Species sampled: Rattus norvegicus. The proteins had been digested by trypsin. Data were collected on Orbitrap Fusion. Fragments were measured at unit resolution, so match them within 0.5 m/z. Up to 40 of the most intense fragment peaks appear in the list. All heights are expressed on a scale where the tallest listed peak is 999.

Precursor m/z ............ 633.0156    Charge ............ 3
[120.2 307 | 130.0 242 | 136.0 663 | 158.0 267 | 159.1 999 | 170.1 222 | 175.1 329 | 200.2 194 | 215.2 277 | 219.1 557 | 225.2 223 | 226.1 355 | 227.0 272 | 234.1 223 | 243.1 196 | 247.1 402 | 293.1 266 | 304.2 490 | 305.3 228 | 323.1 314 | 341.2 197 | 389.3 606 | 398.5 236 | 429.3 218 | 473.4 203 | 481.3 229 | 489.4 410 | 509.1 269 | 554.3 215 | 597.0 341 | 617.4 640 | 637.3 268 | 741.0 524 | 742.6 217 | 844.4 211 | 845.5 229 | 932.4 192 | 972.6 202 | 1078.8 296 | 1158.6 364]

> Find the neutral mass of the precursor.
By the relation M = (m/z − 1.00728) × 3, M is 1896.025 Da.

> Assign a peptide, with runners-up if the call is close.
1. FVGLPPQWQNILDTLR	99%

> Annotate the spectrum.
immonium W (159.1), y5 (617.4), y3 (389.3), a2 (219.1), y12²⁺ (741.0), b3 (304.2), b2 (247.1), y9 (1158.6), y1 (175.1), immonium F (120.2), y7 (844.4), y8 (972.6)

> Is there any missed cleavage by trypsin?
None were missed.

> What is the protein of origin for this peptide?
non-specific serine/threonine protein kinase (Pak6, A0ABK0LCF1), residues 33 to 48.

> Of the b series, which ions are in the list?
b2 and b3.

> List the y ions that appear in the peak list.
y1, y3, y5, y7, y8, y9 and y12.